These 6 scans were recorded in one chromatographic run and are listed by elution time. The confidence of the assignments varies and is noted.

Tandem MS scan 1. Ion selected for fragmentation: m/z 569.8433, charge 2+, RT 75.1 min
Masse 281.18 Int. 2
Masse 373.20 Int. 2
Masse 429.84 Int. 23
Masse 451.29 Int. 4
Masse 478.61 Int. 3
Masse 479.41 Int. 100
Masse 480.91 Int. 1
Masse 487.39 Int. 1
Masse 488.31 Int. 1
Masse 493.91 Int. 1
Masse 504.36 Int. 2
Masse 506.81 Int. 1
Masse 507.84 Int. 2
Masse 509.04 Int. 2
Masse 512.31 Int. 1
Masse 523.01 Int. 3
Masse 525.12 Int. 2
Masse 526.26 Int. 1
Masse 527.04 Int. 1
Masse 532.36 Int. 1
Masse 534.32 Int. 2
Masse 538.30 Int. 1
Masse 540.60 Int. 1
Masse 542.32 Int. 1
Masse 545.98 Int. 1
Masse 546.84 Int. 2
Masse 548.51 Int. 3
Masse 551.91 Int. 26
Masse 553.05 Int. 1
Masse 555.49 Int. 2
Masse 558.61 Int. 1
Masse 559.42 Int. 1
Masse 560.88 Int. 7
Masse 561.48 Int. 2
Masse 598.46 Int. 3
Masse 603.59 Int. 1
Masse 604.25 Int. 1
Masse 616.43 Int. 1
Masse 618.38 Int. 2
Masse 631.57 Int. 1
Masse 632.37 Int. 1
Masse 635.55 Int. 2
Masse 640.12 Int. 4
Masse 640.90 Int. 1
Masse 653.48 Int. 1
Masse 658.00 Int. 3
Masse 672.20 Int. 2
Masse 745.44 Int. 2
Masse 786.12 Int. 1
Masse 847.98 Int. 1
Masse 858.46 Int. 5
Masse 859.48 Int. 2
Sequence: (+304.21)-GAAGALLVY (0.80)
Observed mass: 1137.672 Da
Fragment matches: 560.88: precursor-H2O²⁺; 858.46: b7; 745.44: b6; 859.48: b7 13C

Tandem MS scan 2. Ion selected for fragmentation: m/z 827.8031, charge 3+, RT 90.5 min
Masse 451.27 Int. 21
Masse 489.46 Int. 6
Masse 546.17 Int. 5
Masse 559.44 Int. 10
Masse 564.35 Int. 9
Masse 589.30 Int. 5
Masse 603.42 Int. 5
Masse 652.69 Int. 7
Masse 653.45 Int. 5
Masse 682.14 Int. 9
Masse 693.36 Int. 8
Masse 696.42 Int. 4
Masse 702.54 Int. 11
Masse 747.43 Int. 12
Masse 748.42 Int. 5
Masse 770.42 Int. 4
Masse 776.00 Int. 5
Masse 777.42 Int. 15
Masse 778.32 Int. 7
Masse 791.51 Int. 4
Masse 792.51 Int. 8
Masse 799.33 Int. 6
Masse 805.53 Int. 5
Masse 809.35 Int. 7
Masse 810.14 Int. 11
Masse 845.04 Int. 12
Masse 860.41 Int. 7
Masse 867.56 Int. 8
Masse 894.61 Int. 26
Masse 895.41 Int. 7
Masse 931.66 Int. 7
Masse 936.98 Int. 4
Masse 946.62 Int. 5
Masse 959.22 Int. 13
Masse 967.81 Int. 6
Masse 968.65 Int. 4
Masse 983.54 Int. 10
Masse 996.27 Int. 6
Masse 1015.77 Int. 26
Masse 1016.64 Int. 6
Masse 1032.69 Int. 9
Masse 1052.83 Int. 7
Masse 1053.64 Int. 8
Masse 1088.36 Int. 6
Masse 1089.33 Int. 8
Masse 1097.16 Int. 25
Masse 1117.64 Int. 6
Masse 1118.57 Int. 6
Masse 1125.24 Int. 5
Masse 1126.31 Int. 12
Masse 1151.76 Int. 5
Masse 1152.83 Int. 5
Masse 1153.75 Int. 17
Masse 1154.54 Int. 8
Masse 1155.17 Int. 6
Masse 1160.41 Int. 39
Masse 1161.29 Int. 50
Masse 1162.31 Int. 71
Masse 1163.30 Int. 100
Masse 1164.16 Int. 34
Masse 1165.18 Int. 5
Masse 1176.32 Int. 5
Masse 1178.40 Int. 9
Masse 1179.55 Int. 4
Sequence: (+304.21)-ALEELQEALAEK(+304.21)EELR selected as M+2 (0.70); alternatively (+304.21)-MQVNAEEVVVGDLVEIK(+304.21) selected as M+1 (0.10)
The fragments do not clearly separate these candidates.
Observed mass: 2480.387 Da (M+2 peak)
Fragment matches (first sequence): 747.43: b4; 559.44: b7²⁺; 682.14: y9²⁺; 1052.83: y15²⁺; 860.41: b5; 931.66: y13²⁺; 1117.64: b7; 996.27: y14²⁺; 489.46: b2; 748.42: b4 13C; 546.17: y4

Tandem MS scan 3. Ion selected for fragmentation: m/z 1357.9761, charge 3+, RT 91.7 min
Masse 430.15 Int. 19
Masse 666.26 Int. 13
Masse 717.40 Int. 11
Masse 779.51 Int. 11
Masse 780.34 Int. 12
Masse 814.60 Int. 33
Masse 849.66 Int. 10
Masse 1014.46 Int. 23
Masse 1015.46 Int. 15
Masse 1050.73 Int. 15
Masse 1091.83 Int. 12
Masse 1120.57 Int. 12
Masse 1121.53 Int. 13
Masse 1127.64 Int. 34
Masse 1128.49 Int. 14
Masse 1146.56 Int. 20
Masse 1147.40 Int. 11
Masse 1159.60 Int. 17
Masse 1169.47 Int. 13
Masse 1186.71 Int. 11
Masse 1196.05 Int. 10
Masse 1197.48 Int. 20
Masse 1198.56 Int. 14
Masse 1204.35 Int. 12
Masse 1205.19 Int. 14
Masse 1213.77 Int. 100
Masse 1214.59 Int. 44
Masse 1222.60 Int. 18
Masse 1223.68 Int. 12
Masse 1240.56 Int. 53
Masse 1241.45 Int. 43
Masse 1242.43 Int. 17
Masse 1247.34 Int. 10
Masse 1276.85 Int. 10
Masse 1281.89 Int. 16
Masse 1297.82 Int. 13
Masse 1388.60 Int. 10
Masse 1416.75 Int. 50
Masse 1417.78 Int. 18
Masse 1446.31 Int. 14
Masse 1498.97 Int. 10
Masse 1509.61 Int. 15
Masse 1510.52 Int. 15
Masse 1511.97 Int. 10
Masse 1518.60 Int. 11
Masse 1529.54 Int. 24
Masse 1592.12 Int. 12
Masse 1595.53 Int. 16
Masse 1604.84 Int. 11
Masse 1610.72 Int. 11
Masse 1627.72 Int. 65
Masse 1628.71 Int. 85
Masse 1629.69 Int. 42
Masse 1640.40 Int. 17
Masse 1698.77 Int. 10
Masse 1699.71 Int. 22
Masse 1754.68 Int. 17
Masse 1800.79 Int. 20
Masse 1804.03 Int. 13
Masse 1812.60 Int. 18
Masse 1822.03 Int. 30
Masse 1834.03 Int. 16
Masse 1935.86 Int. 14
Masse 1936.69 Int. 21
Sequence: (+304.21)-TPYSTC(+57.02)PEPGDPFGSMATATAPAALEGGWESSLPASR selected as M+1 (0.90)
Chemical formula: C171[13C]7H269N43[15N]2O60S2
Calculated mass: 4069.8998 Da
Bond coverage: 11 of 36
Observed mass: 4070.906 Da (M+1 peak)
Order taken from the database: T1-Y3, S4-C6, P7-E8, P9-D11, P12-F13, G14-T20, P22-A24, L25-E26, G27-E30, S31-L33, P34-R37
Fragment matches: 1213.77: b21-H2O²⁺; 1627.72: y16; 1240.56: b8; 1241.45: b8 13C; 1127.64: b19-H2O²⁺; 814.60: y16²⁺; 1529.54: y31²⁺; 1014.46: b6; 1146.56: y11; 430.15: y4; 1222.60: b21²⁺ or b8-H2O; 1159.60: y24²⁺; 1281.89: y26²⁺; 1509.61: b11; 1510.52: b11 13C; 1297.82: b23-H2O²⁺; 666.26: b3; 717.40: y7; 1147.40: y11 13C; 1610.72: y16-NH3; 1698.77: y17; 1388.60: y13

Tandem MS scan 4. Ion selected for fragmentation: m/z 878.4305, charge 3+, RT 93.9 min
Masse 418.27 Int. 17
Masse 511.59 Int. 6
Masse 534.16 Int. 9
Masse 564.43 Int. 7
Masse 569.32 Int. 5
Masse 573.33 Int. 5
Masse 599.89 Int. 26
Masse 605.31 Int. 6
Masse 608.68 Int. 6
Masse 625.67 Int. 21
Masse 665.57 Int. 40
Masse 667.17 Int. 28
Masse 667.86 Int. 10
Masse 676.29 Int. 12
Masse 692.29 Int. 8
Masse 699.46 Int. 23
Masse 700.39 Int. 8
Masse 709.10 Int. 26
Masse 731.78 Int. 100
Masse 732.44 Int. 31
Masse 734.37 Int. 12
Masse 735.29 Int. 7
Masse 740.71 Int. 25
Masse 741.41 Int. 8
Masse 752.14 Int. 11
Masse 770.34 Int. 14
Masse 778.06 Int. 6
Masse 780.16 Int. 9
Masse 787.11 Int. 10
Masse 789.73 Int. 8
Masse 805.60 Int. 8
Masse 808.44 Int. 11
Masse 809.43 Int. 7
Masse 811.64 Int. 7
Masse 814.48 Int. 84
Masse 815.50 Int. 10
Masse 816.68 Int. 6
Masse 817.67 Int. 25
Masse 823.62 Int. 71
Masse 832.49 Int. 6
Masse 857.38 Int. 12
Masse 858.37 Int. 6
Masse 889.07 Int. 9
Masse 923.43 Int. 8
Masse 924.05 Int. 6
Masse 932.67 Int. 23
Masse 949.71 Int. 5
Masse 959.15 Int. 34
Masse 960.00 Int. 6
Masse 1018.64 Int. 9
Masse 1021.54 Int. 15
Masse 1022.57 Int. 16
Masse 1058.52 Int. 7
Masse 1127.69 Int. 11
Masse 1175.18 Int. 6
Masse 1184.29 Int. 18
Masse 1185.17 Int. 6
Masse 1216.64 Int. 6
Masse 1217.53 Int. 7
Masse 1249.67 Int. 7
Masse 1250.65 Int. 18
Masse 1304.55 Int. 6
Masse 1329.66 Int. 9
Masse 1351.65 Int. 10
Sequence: (+304.21)-LPSNVDQSALSC(+57.02)SLSADGM(+15.99)LTF (0.90)
Chemical formula: C105[13C]7H182N26[15N]2O40S2
Calculated mass: 2632.2685 Da
Bond coverage: 9 of 21
Observed mass: 2632.270 Da
Order taken from the database: P2-Q7, S8-A9, C12-S13, A16-L20, T21-F22
Fragment matches: 823.62: b13-H2O²⁺; 665.57: b10²⁺; 959.15: b16-H2O²⁺; 709.10: b11²⁺; 932.67: b15²⁺; 699.46: y6 or b4-NH3; 1184.29: b20²⁺; 418.27: b1; 770.34: y7; 857.38: y8; 1127.69: b19²⁺ or b8-H2O; 889.07: b14²⁺; 1329.66: b10; 780.16: b12-H2O²⁺; 923.43: b15-H2O²⁺; 1217.53: y11; 1058.52: b7; 1304.55: y12; 858.37: y8 13C; 1175.18: b20-H2O²⁺; 1216.64: b9; 832.49: b13²⁺

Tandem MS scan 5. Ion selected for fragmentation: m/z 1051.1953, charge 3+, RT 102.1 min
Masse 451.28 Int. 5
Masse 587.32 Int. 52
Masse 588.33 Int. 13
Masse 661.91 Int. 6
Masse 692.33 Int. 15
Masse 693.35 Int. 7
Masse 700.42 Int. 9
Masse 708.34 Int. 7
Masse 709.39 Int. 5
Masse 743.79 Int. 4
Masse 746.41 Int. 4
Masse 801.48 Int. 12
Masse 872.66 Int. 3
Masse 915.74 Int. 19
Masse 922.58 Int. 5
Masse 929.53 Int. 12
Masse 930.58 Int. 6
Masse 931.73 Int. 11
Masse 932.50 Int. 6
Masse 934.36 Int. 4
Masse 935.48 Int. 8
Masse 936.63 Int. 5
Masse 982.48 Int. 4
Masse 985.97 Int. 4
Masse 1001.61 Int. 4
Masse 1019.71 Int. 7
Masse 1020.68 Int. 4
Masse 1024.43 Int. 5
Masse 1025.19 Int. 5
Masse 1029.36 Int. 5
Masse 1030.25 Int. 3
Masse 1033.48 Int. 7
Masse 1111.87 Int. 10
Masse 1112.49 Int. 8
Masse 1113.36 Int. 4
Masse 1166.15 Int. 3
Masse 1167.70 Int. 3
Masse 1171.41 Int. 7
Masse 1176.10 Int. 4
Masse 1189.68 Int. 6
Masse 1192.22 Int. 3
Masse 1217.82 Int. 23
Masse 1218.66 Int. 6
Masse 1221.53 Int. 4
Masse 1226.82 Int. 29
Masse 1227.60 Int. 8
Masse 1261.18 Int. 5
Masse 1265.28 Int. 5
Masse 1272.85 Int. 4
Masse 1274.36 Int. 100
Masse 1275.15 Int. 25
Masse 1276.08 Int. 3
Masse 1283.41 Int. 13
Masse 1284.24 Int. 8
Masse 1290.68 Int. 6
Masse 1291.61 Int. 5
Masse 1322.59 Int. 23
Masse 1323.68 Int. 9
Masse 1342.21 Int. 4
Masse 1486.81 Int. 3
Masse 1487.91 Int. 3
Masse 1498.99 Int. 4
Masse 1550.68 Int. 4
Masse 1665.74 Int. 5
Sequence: (+304.21)-ELAQN(+0.98)ASSDTPMDPVTFIQTLPSDLR (0.90)
Chemical formula: C130[13C]7H220N32[15N]2O48S
Calculated mass: 3150.5716 Da
Bond coverage: 11 of 25
Observed mass: 3150.564 Da
Order taken from the database: E1-Q4, N5-D9, P11-M12, P14-V15, F17-I18, P22-R26
Fragment matches: 1274.36: b21-H2O²⁺; 587.32: y5; 1226.82: b20²⁺; 1322.59: b10; 1217.82: b20-H2O²⁺; 915.74: y16²⁺; 1283.41: b21²⁺; 588.33: y5 13C; 929.53: y8; 801.48: y7; 931.73: b15²⁺; 1111.87: b18²⁺; 700.42: y6; 1323.68: b10 13C; 1290.68: y11; 1189.68: y10; 930.58: y8 13C; 1665.74: b13; 1291.61: y11 13C; 922.58: b15-H2O²⁺; 1221.53: b9; 1176.10: b19²⁺; 1550.68: b12; 1001.61: b7-H2O; 746.41: b4; 1487.91: y13 13C; 1486.81: y13

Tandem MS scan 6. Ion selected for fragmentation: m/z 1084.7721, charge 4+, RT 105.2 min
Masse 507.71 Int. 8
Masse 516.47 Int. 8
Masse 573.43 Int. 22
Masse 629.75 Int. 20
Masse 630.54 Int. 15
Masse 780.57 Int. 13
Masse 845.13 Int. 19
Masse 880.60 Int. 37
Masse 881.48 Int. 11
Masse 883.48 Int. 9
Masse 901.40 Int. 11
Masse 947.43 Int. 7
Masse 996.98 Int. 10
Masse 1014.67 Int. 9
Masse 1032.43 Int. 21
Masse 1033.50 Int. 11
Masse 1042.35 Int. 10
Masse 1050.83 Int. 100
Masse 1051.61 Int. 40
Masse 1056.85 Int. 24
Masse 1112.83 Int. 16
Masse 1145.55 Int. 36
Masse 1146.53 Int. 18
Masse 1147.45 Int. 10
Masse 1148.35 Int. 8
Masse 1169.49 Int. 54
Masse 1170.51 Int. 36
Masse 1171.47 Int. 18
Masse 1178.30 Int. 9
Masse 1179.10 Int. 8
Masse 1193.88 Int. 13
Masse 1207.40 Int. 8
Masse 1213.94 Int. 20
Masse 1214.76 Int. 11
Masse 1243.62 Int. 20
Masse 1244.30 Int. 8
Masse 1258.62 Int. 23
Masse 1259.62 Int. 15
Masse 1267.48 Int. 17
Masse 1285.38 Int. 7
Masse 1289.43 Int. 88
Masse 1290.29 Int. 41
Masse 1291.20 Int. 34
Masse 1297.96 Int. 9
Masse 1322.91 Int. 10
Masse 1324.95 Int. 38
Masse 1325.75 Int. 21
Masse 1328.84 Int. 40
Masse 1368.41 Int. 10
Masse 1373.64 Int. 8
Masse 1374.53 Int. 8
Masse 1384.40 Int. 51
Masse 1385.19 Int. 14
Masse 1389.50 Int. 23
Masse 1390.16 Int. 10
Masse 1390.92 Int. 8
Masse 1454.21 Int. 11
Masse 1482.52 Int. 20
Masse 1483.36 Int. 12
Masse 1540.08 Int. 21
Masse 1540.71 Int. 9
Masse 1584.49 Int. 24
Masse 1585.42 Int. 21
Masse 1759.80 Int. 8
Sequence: (+304.21)-DYC(+57.02)GTMIIDGEEAPVAYTLDDTK(+304.21)PEGNYAAIMGF (0.90)
Chemical formula: C179[13C]14H293N39[15N]4O63S3
Calculated mass: 4335.0559 Da
Bond coverage: 10 of 33
Observed mass: 4335.059 Da
Order taken from the database: D1-T5, G10-E11, P14-T22, P24-F34
Fragment matches: 1289.43: y21²⁺; 1169.49: y11; 1324.95: y22²⁺; 880.60: b13²⁺; 1170.51: y11 13C; 1145.55: b7; 1584.49: b23²⁺; 1258.62: b8; 1389.50: y23²⁺; 573.43: b7²⁺; 1032.43: b6; 1540.08: y26²⁺; 1482.52: y25²⁺; 1146.53: b7 13C; 1259.62: b8 13C; 780.57: b11²⁺; 901.40: b5; 1033.50: b6 13C; 1368.41: b22²⁺; 883.48: b5-H2O; 1759.80: b13; 1373.64: b9; 1374.53: b9 13C

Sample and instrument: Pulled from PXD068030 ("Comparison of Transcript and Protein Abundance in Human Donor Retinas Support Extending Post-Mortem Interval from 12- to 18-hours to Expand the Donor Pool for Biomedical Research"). The sample analysed here came from Homo sapiens. The sample: material: retina (macular punch inferior to fovea); mixed in multiplex: post-mortem interval 12 h and 18 h, 7 donors; fraction: high pH fraction 25% acetonitrile. The digest was prepared with trypsin. Instrument: Orbitrap Eclipse; fragmentation: CID. The fragment scans are low resolution (about ±0.5 m/z).